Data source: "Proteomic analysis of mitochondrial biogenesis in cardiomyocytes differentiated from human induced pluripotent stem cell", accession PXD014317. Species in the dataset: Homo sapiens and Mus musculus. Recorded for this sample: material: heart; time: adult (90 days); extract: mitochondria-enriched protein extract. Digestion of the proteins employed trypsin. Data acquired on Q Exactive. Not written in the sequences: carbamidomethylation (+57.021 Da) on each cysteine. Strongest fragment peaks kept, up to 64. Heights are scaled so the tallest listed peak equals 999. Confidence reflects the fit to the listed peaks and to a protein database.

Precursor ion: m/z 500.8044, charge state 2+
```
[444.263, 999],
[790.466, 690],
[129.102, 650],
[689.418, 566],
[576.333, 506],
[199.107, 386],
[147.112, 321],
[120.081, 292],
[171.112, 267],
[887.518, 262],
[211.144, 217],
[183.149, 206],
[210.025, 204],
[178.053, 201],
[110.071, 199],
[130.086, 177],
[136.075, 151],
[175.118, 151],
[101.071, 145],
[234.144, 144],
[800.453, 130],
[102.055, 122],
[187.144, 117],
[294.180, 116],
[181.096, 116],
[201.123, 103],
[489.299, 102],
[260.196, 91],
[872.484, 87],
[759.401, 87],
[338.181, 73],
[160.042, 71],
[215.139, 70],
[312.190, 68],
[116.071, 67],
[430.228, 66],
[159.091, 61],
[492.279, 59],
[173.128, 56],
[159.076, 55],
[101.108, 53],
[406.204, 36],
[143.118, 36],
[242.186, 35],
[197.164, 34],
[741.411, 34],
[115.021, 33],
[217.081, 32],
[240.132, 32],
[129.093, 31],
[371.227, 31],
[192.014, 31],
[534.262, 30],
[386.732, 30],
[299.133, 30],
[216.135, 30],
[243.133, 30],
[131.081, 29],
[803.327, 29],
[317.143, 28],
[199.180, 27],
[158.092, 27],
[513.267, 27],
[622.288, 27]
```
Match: IPTISTQLK
Estimated probability: 0.99
Mods: none
Calculated monoisotopic mass: 999.5964 Da
Error: -2.2 ppm
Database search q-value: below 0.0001
Order not fixed by the main ion series: T6-Q7
Assignments:
101.071  Imm-Q
101.108  Imm-K
129.102  y1-H2O
130.086  y1-NH3
147.112  y1
171.112  internal-PT-CO
173.128  internal-IS-CO
181.096  internal-PT-H2O
183.149  a2
187.144  internal-TI-CO
199.107  internal-PT
201.123  internal-IS
211.144  b2
215.139  internal-TI
242.186  y2-H2O
260.196  y2
294.180  b3-H2O
299.133  internal-STQ-H2O
312.190  b3
317.143  internal-STQ
371.227  y3-NH3
386.732  y7-H2O++
430.228  internal-ISTQ
444.263  y8++
489.299  y4
576.333  y5
689.418  y6
741.411  b7
790.466  y7
887.518  y8